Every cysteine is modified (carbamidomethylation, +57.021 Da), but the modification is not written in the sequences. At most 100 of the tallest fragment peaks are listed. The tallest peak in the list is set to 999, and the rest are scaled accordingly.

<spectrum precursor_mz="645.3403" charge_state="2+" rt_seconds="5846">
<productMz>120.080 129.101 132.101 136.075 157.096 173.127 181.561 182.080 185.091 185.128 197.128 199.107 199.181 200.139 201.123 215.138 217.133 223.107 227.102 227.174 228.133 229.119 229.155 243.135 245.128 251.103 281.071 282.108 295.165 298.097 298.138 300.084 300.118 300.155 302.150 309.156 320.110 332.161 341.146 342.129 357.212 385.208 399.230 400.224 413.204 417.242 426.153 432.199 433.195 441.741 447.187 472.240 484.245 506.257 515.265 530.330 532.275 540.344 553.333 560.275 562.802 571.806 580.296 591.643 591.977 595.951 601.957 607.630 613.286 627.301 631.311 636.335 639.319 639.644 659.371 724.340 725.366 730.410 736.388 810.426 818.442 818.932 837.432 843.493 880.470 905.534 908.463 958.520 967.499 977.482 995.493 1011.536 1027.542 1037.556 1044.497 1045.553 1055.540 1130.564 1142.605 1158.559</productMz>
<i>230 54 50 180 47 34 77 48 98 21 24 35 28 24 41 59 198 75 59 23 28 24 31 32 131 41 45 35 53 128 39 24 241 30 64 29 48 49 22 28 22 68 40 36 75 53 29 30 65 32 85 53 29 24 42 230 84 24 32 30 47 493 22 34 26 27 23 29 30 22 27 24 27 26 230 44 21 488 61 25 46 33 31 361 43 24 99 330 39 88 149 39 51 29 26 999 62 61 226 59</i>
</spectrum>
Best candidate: FPSDLAELREL (high)
PTMs: none | Chemical formula: C58H92N14O19 | Calculated monoisotopic mass: 1288.6663 Da | Error: -0.2 ppm | Intensity explained: 63% | Bonds covered: 9 of 10 | From protein: Transmembrane protein 41A (TMEM41A, Q96HV5) | Position in protein: 44-54 | Residues whose order the peaks leave open: R9-E10
What each peak is: 132.101 (y1) | 417.242 (y3) | 530.330 (y4) | 659.371 (y5) | 730.410 (y6) | 843.493 (y7) | 958.520 (y8) | 1045.553 (y9) | 1142.605 (y10) | 571.806 (y10(2+)) | 245.128 (b2) | 332.161 (b3) | 447.187 (b4) | 560.275 (b5) | 631.311 (b6) | 243.135 (y2-18) | 1027.542 (y9-18) | 562.802 (y10-18(2+)) | 217.133 (a2) | 532.275 (a5) | 636.335 (p-18(2+)) | 157.096 (internal PS-28) | 185.091 (internal PS) | 185.128 (internal LA) | 201.123 (internal DL-28) | 229.119 (internal DL) | 282.108 (internal PSD-18) | 300.118 (internal PSD) | 300.155 (internal DLA) | 413.204 (internal PSDL) | 613.286 (internal PSDLAE) | 120.080 (imm F)

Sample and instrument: In terms of species, the sample is from Homo sapiens. Digest: chymotrypsin. MS instrument: Orbitrap Eclipse | fragmentation: HCD.